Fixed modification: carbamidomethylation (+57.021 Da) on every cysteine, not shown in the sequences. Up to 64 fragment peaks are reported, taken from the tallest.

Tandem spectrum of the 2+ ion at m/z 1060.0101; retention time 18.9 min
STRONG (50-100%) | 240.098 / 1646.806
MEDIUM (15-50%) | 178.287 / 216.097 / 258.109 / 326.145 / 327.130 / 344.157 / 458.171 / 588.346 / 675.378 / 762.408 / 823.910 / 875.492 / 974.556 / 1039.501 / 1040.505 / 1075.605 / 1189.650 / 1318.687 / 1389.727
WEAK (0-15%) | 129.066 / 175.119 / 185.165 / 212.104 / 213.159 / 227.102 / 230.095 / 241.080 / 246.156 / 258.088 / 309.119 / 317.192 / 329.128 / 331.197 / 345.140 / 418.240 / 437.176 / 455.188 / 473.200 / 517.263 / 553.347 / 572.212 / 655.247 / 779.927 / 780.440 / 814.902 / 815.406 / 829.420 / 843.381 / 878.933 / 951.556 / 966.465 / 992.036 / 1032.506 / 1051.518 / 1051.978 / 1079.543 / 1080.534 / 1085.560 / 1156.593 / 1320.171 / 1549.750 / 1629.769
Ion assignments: y1 at 175.119, int(VL-CO) at 185.165, int(VL) at 213.159, int(QS) at 216.097, int(PC-CO) at 230.095, b2-H2O at 240.098, b2-NH3 at 241.080, y2 at 246.156, int(PC) at 258.088, b2 at 258.109, y3 at 317.192, int(QSQ-H2O) at 326.145, b3-H2O at 327.130, int(PCA) at 329.128, int(QSQ) at 344.157, b3 at 345.140, y4 at 418.240, b4-H2O at 455.188, int(PCAE) at 458.171, b4 at 473.200, int(PCAEN) at 572.212, y6 at 588.346, y7 at 675.378, y8 at 762.408, y16-H2O²⁺ at 814.902, y16-NH3²⁺ at 815.406, y16²⁺ at 823.910, y9 at 875.492, y17-H2O²⁺ at 878.933, y10 at 974.556, y11 at 1075.605, y12 at 1189.650, y13 at 1318.687, y14 at 1389.727, y15 at 1549.750, y16-NH3 at 1629.769, y16 at 1646.806
Best hit: EQSQPCAENTVLSSGLTAAR - very strong
Molecular formula: C85H143N27O34S
Calculated monoisotopic mass: 2118.0011 Da
Explained intensity: 74%
Bonds covered: 17 of 19

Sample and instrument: The sample originates from Mus musculus. Recorded for this sample: material: chromatoid body from testis; genotype: Smg6 germ-cell conditional knockout (Ngn3-Cre); extract: DDX4 immunoprecipitation (chromatoid body isolation). The enzyme used for digestion was trypsin. Instrument = LTQ Orbitrap Elite; fragmentation = HCD.